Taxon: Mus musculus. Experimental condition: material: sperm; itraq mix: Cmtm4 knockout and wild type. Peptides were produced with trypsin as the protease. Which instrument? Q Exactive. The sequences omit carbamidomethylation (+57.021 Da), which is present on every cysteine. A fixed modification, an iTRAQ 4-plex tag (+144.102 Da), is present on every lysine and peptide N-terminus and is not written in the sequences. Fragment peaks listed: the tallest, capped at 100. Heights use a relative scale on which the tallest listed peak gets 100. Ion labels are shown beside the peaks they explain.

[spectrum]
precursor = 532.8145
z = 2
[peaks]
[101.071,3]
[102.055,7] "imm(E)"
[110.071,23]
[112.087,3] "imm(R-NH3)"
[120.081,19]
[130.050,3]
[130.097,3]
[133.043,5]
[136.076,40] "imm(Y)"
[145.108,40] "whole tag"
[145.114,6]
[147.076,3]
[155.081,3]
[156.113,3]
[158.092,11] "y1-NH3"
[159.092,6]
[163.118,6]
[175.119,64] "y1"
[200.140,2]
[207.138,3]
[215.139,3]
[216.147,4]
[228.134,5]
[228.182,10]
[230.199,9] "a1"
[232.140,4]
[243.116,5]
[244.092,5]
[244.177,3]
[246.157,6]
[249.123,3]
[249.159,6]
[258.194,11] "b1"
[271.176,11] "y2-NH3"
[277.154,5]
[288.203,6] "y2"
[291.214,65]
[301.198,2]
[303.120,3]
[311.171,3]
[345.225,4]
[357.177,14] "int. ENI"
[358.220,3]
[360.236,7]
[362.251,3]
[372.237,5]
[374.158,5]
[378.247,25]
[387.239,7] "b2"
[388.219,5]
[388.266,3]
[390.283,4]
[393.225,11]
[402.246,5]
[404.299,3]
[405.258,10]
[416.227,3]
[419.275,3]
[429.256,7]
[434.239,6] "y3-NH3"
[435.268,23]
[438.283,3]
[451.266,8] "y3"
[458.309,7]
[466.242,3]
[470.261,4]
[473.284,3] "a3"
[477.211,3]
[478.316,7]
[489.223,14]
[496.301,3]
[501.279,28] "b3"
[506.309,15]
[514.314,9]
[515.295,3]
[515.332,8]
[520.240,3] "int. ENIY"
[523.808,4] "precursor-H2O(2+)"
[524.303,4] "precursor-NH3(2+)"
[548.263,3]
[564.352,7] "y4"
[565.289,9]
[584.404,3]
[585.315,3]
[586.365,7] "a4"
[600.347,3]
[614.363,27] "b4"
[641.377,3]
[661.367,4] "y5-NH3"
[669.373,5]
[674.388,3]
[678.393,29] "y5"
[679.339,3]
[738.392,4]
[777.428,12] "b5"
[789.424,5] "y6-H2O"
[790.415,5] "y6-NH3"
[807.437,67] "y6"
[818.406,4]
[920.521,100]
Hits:
1. IENIYLR (50%)
2. IENIYIR (50%)
Neutral mass: 1063.614 Da